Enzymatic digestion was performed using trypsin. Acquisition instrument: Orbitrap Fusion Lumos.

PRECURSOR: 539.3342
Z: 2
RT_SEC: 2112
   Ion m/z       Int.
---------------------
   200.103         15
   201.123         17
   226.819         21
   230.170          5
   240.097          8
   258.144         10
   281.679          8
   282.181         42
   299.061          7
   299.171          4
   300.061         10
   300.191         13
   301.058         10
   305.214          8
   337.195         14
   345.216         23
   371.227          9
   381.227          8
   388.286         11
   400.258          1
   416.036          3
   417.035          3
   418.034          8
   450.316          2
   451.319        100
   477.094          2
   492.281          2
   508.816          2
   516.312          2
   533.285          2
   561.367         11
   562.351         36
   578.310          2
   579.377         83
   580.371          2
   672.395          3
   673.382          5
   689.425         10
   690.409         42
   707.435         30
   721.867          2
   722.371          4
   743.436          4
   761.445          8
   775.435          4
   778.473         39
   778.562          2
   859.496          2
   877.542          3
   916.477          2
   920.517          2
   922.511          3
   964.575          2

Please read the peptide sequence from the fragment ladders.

For precursor m/z 539.3342 and charge 2+: neutral mass 1076.654 Da.

The y ladder begins at 19.018 (water plus a proton) and is read from the C-terminus:
y1 451.319: +432.301 = K(+304.21)
y2 579.377: +128.058 = Q
y3 707.435: +128.058 = Q
y4 778.473: +71.038 = A
y5 877.542: +99.069 = V
y6 964.575: +87.033 = S
From the final y ion to the full peptide (MH+): 113.09 = L/I

b series, N-terminal end first, starting from the mass of a proton (1.007):
b2 201.123: +200.116 = a gap that could be L/I + S, or T + V
b3 300.191: +99.068 = V
b4 371.227: +71.036 = A
From the last b ion up to MH+ less water: 688.42 = a gap of unknown composition

For the matched peptide, LSVAQQK[+304.2071], the calculated mass is 1076.651 Da. The masses do not tell L from I, so that choice is not read from the ladders.

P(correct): 99%
Fragment matches: 451.32 is y1 +K[+304.2071], 579.38 is y2 +Q, 707.44 is y3 +Q, 778.47 is y4 +A, 877.54 is y5 +V, 964.58 is y6 +S, 201.12 is b2 +LS, 300.19 is b3 +V, 371.23 is b4 +A, 561.37 is y2-H2O, 562.35 is y2-NH3, 689.43 is y3-H2O, 690.41 is y3-NH3, 761.45 is y4-NH3, 381.23 is y4-NH3 2+, 282.18 is b3-H2O, 200.10 is int(AQ), 258.14 is int(SVA), 299.17 is int(VAQ), 305.21 is cleaved tag